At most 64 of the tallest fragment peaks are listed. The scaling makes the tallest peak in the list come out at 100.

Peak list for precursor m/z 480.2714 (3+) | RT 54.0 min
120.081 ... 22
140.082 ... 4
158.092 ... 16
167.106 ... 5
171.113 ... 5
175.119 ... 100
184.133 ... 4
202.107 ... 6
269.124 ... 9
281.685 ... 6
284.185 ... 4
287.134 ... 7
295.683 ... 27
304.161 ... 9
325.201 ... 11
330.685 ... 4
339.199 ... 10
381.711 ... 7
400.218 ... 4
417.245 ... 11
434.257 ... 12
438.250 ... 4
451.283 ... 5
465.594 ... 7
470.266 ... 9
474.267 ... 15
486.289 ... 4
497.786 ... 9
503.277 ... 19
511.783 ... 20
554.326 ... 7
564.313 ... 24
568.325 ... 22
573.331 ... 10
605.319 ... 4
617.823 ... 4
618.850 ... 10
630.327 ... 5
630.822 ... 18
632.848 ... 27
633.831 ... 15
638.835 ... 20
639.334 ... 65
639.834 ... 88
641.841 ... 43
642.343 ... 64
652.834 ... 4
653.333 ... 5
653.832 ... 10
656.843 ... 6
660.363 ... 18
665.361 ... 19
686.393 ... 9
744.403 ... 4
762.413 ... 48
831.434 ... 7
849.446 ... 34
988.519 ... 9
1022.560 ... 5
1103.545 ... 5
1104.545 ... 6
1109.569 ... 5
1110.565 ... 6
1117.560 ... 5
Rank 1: [TMTpro]-ERSPTFLER
Estimated probability: 99%
Elemental formula: C57[13C]7H104N16[15N]2O19
Bonds covered: 8 of 8
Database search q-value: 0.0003
Protein match: Electrogenic sodium bicarbonate cotransporter 1 (SLC4A4, Q9Y6R1)
Residues: 1067-1075
Neutral mass: 1437.792 Da
Stretches of unproven order: none
Peak identities: 120.081 is imm. F, 158.092 is y_1-NH3, 175.119 is y_1, 287.134 is y_2-NH3, 295.683 is b_2 2+, 304.161 is y_2, 330.685 is b_3-NH3 2+, 339.199 is b_3 2+, 381.711 is y_6 2+, 400.218 is y_3-NH3, 417.245 is y_3, 434.257 is b_1, 438.250 is b_5 2+, 474.267 is precursor-H2O 3+, 503.277 is y_8 2+, 511.783 is b_6 2+, 564.313 is y_4, 568.325 is b_7 2+, 573.331 is b_2-NH3, 632.848 is b_8 2+, 660.363 is b_3-NH3, 665.361 is y_5, 744.403 is y_6-H2O, 762.413 is y_6, 831.434 is y_7-H2O, 849.446 is y_7, 988.519 is y_8-NH3, 1022.560 is b_6

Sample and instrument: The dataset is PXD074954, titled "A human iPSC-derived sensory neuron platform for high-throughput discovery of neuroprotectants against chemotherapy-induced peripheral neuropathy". Sample species: Homo sapiens. Recorded for this sample: run type: fraction series; extract: Fe-NTA phosphopeptide enrichment; fraction: 9. Proteins were digested with trypsin. The instrument in this experiment was Orbitrap Ascend; ions were fragmented by HCD.